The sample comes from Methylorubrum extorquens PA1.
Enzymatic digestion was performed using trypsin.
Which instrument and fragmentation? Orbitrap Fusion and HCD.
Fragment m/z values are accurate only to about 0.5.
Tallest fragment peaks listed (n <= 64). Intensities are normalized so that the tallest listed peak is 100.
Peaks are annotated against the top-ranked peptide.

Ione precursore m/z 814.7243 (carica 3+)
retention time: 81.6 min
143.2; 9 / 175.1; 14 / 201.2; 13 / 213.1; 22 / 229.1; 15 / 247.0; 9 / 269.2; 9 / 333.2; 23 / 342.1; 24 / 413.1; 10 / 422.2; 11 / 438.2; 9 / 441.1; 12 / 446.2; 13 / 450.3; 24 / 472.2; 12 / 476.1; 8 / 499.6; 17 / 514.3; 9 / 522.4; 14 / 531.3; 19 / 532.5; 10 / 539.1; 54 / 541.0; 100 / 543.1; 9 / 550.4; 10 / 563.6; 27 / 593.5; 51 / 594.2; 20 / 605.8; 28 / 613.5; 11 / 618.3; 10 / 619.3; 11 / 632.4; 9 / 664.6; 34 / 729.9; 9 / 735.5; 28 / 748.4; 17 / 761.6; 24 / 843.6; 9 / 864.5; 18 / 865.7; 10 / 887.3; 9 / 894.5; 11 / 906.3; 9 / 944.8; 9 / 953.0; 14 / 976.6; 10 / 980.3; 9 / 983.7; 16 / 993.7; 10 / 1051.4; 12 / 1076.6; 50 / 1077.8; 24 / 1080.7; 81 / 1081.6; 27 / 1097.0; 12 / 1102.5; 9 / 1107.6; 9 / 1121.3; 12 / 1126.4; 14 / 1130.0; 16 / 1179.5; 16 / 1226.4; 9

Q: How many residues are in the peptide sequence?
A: Peptide length = 21 residues.

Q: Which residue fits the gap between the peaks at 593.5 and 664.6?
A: The gap equals 71.1 and corresponds to alanine (A), which has a residue mass of 71.0.

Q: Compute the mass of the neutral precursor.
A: By the relation M = (m/z − 1.00728) × 3, M is 2441.151 Da.

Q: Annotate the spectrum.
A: 175.1 = y1, 333.2 = y3, 446.2 = y4, 593.5 = y5, 664.6 = y6, 735.5 = y7, 864.5 = y8, 1076.6 = y10, 539.1 = y10^2, 563.6 = b9^2, 201.2 = a2, 1107.6 = y19^2 or b9-18, 865.7 = y8 iso1, 1077.8 = y10 iso1

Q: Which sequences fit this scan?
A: LDEDWVHETIQPDEAAFIASR (prob. 99%)

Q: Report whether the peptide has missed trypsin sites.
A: Count: 0.

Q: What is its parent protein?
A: Putative pyridoxamine 5'-phosphate oxidase, putative flavin-nucleotide-binding protein (TK0001_0051, A0A2N9AH12), residues 25 to 45 (shared; other genes: 2).

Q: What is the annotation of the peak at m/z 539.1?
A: The ion y10^2 accounts for m/z 539.1: the last 10 residues (PDEAAFIASR), charge 2+.